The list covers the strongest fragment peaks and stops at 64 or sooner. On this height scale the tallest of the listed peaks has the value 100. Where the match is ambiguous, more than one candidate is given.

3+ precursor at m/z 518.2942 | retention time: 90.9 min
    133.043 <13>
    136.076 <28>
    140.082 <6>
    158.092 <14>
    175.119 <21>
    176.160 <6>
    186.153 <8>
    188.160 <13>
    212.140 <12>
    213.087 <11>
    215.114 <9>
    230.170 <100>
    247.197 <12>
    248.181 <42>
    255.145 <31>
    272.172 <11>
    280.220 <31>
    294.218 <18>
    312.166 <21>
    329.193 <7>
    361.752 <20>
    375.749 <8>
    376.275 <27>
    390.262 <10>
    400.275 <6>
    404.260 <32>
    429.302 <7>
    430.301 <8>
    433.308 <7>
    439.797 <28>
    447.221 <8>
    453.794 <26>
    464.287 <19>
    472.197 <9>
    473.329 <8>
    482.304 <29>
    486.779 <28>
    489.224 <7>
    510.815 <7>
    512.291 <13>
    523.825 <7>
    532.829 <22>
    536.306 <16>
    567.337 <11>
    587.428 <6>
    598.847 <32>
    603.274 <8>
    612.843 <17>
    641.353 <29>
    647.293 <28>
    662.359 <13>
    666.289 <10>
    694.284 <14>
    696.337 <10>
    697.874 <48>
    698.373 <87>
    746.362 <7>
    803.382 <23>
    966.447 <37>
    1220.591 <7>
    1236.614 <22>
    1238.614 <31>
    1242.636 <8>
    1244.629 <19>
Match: [TMT6plex]-K[TMT6plex]YGVGTC[Carbamidomethyl]GPR
How sure: almost certain, 99%
Modified residues: a TMT 6/10/11-plex tag on the N-terminus, a TMT 6/10/11-plex tag on K1 and carbamidomethylation on C7
Chemical formula: C62[13C]8H115N17[15N]2O18S
Error: +0.7 ppm
Intensity explained: 46%
Backbone bonds with an ion: 9 of 9
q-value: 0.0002
Taxon: Homo sapiens
Observed mass: 1551.861 Da
Stretches of unproven order: none
Annotation: 133.043: C(cam) immonium, 136.076: Y immonium, 158.092: y1-NH3, 175.119: y1, 230.170: intact tag, 255.145: y2-NH3, 272.172: y2, 294.218: b1++, 312.166: y3-NH3, 329.193: y3, 375.749: b2++, 404.260: b3++, 453.794: b4++, 472.197: y4-NH3, 482.304: b5++, 489.224: y4, 512.291: parent-H2O+++, 523.825: b6-H2O++, 532.829: b6++, 587.428: b1, 612.843: b7++, 641.353: b8++, 647.293: y6, 746.362: y7, 803.382: y8, 966.447: y9

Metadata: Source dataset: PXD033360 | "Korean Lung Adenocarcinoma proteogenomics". Organism of origin: Homo sapiens. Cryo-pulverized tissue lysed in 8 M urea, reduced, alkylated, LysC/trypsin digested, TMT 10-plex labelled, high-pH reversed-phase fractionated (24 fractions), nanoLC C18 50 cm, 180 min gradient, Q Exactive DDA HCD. The sample: material: lung tissue; clinical group: never-smoker lung adenocarcinoma without EGFR or ALK alteration; extract: tryptic peptides, high-pH reversed-phase fraction, global proteome; fraction: 19. Digestion: trypsin. Instrument: Q Exactive; fragmentation: HCD.